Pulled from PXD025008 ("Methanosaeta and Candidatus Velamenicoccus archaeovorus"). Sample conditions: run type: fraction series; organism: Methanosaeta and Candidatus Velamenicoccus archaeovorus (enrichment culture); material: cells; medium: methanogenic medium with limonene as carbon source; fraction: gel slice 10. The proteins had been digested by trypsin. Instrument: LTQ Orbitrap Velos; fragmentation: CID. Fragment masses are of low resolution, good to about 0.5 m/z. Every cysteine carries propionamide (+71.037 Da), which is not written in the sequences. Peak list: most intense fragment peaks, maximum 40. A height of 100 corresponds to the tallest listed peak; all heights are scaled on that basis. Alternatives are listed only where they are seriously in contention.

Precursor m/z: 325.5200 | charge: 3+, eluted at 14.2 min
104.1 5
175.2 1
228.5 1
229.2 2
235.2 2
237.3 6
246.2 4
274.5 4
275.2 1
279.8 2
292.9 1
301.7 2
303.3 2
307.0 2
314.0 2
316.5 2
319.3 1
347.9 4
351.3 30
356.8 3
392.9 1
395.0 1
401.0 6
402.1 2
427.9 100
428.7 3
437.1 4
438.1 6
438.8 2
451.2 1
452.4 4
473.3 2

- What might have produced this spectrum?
  CVVEAVKR
Confidence in the match: 99%

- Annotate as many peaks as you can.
  y4++ (237.3) | y5++ (301.7) | y6++ (351.3) | a2 (246.2)